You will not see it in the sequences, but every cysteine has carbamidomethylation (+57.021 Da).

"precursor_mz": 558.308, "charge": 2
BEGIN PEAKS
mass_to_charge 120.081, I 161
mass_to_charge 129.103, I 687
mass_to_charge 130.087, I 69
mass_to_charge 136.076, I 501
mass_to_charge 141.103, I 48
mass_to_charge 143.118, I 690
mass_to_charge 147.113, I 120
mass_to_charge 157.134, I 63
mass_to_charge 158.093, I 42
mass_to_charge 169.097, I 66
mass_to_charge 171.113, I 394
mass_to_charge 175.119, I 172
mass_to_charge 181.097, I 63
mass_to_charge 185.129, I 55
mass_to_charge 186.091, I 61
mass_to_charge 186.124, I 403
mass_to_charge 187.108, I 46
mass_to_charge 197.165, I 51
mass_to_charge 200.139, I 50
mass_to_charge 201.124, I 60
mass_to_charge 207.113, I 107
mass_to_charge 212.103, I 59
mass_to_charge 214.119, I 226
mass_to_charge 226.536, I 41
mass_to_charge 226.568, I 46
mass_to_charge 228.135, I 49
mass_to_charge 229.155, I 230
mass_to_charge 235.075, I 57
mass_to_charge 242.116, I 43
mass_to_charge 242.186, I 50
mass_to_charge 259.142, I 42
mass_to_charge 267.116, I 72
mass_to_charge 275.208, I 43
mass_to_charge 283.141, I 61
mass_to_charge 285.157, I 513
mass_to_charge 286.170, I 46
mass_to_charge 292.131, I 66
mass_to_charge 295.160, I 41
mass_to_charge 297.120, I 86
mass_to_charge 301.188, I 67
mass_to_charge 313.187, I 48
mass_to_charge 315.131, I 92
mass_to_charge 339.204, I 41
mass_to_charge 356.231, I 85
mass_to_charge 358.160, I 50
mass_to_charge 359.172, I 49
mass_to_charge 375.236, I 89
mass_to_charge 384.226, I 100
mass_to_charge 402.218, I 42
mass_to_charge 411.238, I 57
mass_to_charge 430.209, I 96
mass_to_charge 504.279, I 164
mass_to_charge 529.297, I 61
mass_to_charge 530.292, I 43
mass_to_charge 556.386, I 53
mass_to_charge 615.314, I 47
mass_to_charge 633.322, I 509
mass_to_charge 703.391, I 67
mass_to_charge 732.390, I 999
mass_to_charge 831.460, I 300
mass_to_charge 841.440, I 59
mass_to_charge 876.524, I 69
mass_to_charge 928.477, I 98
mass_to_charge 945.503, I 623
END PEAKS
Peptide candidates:
1. AVNVVEEVTR: very strong
Cleavages seen: 7 of 9
Protein: Pentulose/hexulose kinase (Ferpe_0137, H9U9U9)
Residues: 400-409
Order not fixed by the main ion series: A1-V2, V8-T9
Matched peaks: y(6) 732.390 | a(2) 143.118 | y(8) 945.503 | b(3) 285.157 | y(5) 633.322 | int. VN-CO 186.124 | b(2) 171.113 | y(7) 831.460 | int. VN 214.119 | y(1) 175.119 | y(4) 504.279 | b(4) 384.226 | y(8)-NH3 928.477 | y(3) 375.236 | a(4) 356.231 | int. VT 201.124 | int. VEE 358.160 | int. VNV 313.187 | y(5)-H2O 615.314 | y(1)-NH3 158.093 | y(2)-NH3 259.142

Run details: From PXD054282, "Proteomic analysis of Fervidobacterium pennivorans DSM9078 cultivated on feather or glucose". Taxonomy: Fervidobacterium pennivorans DSM 9078. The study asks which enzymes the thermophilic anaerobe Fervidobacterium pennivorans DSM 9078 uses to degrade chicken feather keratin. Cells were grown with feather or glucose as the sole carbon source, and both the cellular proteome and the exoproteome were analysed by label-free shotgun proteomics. Experimental condition: strain: DSM 9078; genome: CP003260. Proteins were proteolysed with trypsin. The experiment used Orbitrap Exploris 480 as its mass spectrometer.